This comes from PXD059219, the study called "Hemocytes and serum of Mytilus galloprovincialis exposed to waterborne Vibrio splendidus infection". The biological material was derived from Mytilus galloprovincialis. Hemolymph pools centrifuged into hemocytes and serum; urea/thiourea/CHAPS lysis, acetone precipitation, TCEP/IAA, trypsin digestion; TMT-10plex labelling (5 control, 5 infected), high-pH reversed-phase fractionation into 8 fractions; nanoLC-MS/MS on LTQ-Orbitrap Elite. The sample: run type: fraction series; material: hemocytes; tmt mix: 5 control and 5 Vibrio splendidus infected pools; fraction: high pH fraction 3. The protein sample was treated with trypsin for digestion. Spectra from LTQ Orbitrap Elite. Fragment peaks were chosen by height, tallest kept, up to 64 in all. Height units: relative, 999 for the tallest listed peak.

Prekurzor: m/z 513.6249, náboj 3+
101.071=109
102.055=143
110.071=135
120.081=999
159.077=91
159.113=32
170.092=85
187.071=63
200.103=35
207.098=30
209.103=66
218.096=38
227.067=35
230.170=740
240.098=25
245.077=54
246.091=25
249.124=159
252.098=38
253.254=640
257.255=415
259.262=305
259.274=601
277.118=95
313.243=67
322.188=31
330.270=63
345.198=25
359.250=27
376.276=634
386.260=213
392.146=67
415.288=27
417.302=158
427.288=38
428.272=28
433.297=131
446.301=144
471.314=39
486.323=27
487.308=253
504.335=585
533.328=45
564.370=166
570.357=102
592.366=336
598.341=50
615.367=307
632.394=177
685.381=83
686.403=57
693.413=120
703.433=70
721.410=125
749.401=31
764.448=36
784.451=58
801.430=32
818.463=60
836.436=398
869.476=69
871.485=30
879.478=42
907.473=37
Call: [TMT6plex]-QYSLDAQQK[TMT6plex]
Conf.: 99%
Could also be: none in contention
PTMs: a TMT 6/10/11-plex tag on the N-terminus and a TMT 6/10/11-plex tag on K9
Monoisotopic mass: 1537.8506 Da
Precursor error: +1.5 ppm
Protein: Regulating synaptic membrane exocytosis protein 2 (MGAL_10B077414, A0A8B6F0R1)
Residues: 227-235
Organism: Mytilus galloprovincialis
Precursor neutral mass: 1537.853 Da
Stretches of unproven order: Q1-L4
Fragment assignments: immonium Q (101.071), tag ion (230.170), y1-NH3+ (359.250), y1+ (376.276), y2-H2O+ (486.323), y2-NH3+ (487.308), y2+ (504.335), y3-NH3+ (615.367), y3+ (632.394), y4-NH3+ (686.403), a4+ (693.413), y4+ (703.433), b4+ (721.410), y5-NH3+ (801.430), y5+ (818.463), b5+ (836.436), a6+ (879.478), b6+ (907.473)